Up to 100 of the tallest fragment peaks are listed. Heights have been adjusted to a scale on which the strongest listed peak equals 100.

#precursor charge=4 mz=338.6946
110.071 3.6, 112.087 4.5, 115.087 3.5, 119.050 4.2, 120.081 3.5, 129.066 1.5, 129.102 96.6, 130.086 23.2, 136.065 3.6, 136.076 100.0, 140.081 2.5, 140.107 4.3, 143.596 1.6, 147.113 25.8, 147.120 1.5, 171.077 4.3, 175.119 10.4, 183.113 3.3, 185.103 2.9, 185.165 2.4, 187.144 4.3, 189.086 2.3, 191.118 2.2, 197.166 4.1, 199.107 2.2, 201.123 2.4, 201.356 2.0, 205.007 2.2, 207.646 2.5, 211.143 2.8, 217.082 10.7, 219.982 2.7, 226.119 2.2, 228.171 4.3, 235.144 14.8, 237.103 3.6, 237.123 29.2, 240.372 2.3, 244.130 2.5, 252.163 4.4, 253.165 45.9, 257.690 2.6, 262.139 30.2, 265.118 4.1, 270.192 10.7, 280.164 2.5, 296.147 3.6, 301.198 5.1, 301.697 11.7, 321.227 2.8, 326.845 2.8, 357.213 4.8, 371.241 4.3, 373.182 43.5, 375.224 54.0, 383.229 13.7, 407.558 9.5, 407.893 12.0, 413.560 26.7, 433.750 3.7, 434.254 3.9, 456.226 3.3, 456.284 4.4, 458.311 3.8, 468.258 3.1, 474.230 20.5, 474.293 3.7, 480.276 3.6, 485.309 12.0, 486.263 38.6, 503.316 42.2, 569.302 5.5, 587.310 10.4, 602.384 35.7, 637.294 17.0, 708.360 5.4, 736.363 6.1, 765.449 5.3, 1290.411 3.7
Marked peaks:
* 147.113 = y(1) +K
* 262.139 = y(2) +D
* 375.224 = y(3) +L
* 503.316 = y(4) +K
* 252.163 = y(4)^2
* 602.384 = y(5) +V
* 301.697 = y(5)^2
* 765.449 = y(6) +Y
* 383.229 = y(6)^2
* 433.750 = y(7)^2 +T
* 413.560 = y(10)^3 +RTD
* 270.192 = b(2) +IR
* 371.241 = b(3) +T
* 486.263 = b(4) +D
* 587.310 = b(5) +T
* 129.102 = y(1)-18
* 130.086 = y(1)-17
* 244.130 = y(2)-18
* 357.213 = y(3)-18
* 485.309 = y(4)-18
* 253.165 = b(2)-17
* 468.258 = b(4)-18
* 569.302 = b(5)-18
* 480.276 = b(8)-18^2
* 189.086 = TD-28 internal
* 217.082 = TD internal
* 228.171 = VK internal
* 237.123 = TY-28 internal
* 265.118 = TY internal
* 373.182 = RTD internal
* 456.284 = VKLD internal
* 474.230 = RTDT internal
* 112.087 = imm. R-17
* 136.076 = imm. Y
* 434.254 = y(7)^2 M+1
Likeliest peptide: IRTDTYVKLDK
Reliability: secure, 99%
Modifications: none; Calculated mass: 1350.7507 Da; Mass error: -1.0 ppm; Matched intensity: 80%; Backbone bonds with an ion: 10 of 10; Protein match: DNA replication factor Cdt1 (CDT1, Q9H211); Organism: Homo sapiens; Residues the ladder does not order: none

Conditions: Sample origin: Homo sapiens. Digestion of the proteins employed trypsin. Fragmentation was done with HCD.